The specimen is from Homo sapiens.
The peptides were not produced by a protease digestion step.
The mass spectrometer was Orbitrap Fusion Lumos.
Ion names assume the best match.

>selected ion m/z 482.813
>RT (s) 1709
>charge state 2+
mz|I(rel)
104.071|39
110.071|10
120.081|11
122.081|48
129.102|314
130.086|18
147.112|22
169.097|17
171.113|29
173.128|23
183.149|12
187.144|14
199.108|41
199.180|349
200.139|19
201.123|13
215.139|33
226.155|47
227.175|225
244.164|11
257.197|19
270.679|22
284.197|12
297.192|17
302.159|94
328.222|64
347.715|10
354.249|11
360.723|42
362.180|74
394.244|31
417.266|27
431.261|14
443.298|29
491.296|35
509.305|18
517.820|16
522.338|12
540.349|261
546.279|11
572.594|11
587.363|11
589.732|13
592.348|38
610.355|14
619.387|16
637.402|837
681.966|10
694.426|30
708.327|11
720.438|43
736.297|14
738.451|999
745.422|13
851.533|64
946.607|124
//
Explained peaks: y_1 147.11 | y_4 443.30 | y_5 540.35 | y_5(2+) 270.68 | y_6 637.40 | y_7 738.45 | y_8 851.53 | b_2 227.18 | b_3 328.22 | b_6 619.39 | y_1-H2O 129.10 | y_1-NH3 130.09 | y_2-H2O 257.20 | y_7-H2O 720.44 | y_7-H2O(2+) 360.72 | y_8-H2O(2+) 417.27 | a_2 199.18 | int PA 169.10 | int TP-CO 171.11 | int IT-CO 187.14 | int TP 199.11 | int AK 200.14 | int IT 215.14 | int PAK 297.19 | int PPAK 394.24 | int PPPAK 491.30
ID: IITPPPAKK
Reliability: confident
Could also be: n/a
Modified residues: none; Molecular formula: C46H81N11O11; Calculated mass: 963.6117 Da; Bond coverage: 7 of 8; Source protein: Core histone macro-H2A.1 (MACROH2A1, O75367); Position in protein: 127-135; Residues whose order the peaks leave open: A7-K8